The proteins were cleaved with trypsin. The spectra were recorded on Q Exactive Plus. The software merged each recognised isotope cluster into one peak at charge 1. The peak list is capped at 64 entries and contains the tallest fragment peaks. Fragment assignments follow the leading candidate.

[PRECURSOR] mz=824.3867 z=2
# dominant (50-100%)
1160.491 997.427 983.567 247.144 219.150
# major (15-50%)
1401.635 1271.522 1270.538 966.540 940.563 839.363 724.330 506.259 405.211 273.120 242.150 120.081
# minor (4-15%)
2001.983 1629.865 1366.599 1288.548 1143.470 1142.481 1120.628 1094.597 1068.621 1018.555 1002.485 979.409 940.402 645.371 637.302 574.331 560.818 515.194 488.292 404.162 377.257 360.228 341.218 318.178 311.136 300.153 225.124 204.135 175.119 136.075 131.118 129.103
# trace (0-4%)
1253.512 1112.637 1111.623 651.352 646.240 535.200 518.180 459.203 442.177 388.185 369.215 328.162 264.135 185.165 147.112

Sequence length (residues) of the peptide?
Length: 15 residues.

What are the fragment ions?
147.11 -> y1 | 204.14 -> y2 | 318.18 -> y3 | 405.21 -> y4 | 506.26 -> y5 | 637.30 -> y6 | 724.33 -> y7 | 839.36 -> y8 | 940.40 -> y9 | 997.43 -> y10 | 1160.49 -> y11 | 1288.55 -> y12 | 1401.64 -> y13 | 247.14 -> b2 | 360.23 -> b3 | 488.29 -> b4 | 651.35 -> b5 | 129.10 -> y1-H2O | 388.19 -> y4-NH3 | 979.41 -> y10-H2O | 1142.48 -> y11-H2O | 1143.47 -> y11-NH3 | 1270.54 -> y12-H2O | 1271.52 -> y12-NH3 | 219.15 -> a2 | 242.15 -> int LQ | 341.22 -> int VLQ | 120.08 -> immonium F | 136.08 -> immonium Y

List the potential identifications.
- FVLQYGTDSMTSNGK, 99%

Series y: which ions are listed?
y1, y2, y3, y4, y5, y6, y7, y8, y9, y10, y11, y12 and y13.

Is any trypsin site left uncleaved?
Zero.